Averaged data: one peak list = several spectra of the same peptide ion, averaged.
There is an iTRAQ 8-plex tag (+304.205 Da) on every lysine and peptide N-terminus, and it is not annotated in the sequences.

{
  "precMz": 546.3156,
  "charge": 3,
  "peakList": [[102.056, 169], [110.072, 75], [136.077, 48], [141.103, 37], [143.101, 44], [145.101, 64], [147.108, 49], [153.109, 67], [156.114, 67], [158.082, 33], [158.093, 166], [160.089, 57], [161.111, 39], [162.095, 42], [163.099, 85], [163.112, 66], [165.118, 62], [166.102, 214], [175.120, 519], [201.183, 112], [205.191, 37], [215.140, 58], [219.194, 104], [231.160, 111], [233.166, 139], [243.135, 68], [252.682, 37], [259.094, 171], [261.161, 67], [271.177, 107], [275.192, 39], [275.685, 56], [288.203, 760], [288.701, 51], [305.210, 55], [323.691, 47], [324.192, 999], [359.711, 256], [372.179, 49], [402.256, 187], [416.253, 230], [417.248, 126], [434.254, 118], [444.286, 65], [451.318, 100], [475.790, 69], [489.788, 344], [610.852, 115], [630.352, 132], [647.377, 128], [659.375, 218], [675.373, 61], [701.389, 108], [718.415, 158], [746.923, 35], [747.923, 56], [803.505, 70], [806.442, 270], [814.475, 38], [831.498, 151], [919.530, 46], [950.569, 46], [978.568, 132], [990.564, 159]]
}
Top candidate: RADAIFIEELR (confidence 0.99)
Modified residues: only the fixed ones
Molecular formula: C66[13C]7H121N20[15N]O21
Explained intensity: 74%
Backbone bonds with an ion: 8 of 10
Species: Escherichia coli
Order not shown by the fragments: A2-D3, I7-E8
Peak annotations:
y1	175.12
y2	288.20
y3	417.25
y5	659.38
y6	806.44
y7	919.53
y8	990.56
b1(2+)	231.16
b3	647.38
b3(2+)	324.19
b4	718.42
b4(2+)	359.71
b5	831.50
b5(2+)	416.25
b6	978.57
b6(2+)	489.79
b8(2+)	610.85
b9(2+)	675.37
y1-NH3	158.09
y2-NH3	271.18
b3-NH3	630.35
b4-NH3	701.39
b5-NH3	814.48
a5	803.51
a6	950.57
int(IE-CO)	215.14
int(IF-CO)	233.17
int(IE)	243.14
int(EE)	259.09
int(IF)	261.16
int(IEE)	372.18
imm E	102.06
whole tag	305.21

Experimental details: The sample analysed here came from Escherichia coli. Ions fragmented via HCD.